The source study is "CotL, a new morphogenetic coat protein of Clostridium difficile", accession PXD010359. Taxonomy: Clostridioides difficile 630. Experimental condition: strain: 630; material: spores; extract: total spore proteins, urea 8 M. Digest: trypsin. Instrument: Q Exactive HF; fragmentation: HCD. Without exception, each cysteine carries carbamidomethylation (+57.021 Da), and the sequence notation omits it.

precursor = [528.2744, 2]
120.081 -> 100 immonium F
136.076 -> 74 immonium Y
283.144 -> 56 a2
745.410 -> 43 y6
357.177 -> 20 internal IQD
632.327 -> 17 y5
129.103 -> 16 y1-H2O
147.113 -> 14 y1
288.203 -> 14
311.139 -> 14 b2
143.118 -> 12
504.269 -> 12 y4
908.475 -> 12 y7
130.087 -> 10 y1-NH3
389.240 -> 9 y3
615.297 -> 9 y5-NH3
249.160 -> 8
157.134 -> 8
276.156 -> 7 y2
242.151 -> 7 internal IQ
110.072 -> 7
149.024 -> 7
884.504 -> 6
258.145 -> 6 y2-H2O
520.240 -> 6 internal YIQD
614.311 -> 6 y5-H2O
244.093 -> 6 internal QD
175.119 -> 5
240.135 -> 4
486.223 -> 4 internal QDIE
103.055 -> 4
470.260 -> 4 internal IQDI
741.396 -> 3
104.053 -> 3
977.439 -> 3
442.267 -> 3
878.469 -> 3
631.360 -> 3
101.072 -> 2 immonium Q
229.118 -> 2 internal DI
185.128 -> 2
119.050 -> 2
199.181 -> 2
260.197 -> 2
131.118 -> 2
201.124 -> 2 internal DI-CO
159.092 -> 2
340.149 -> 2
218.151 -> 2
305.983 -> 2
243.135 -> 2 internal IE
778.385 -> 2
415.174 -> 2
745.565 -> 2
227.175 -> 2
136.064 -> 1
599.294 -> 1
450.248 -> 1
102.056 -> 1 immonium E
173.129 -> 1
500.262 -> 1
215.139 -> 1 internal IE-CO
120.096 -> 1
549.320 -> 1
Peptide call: FYIQDIEK - 99%
Mods: none
Chemical formula: C50H74N10O15
Calculated monoisotopic mass: 1054.5335 Da
Intensity explained: 79%
Bond coverage: 7 of 7
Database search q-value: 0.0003
Taxon: Clostridioides difficile